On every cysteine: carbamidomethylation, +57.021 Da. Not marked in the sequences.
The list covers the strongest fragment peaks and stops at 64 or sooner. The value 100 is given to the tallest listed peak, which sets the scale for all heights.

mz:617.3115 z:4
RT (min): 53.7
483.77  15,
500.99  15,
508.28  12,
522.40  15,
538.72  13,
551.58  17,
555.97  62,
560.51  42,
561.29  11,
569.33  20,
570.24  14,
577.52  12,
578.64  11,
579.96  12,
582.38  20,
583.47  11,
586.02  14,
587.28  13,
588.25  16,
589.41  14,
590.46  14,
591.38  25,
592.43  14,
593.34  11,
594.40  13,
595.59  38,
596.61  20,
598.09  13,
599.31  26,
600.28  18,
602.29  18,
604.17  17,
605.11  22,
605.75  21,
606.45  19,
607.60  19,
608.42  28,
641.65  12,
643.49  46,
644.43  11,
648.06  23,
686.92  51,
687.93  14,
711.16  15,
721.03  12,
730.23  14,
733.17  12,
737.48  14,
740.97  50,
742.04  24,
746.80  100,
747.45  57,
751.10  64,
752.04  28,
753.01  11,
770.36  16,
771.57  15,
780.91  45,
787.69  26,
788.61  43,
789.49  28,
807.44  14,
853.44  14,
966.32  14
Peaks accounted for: 643.49 (y13(2+)); 686.92 (y14(2+) +S); 751.10 (y15(2+) +Q); 807.44 (y16(2+) +L); 746.80 (y22(3+)); 853.44 (b8)
Plausible peptides: {"DLPTVQQALQSGSSEEGVSAVAHR": "good, 90%"}
Modified residues: none
Formula: C102H168N32O39
Precursor mass error: +0.9 ppm
Bond coverage: 5 of 23
Protein match: V-type proton ATPase subunit a (Tcirg1, Q91W06)

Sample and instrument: The material is from Mus musculus. The sample: material: pulmonary artery smooth muscle cells; genotype: BMPR2 mutant, PERK conditional knockout; treatment: hypoxia. Protein cleavage by trypsin. Spectra from Orbitrap Fusion ETD. The fragment scans are low resolution (about ±0.5 m/z).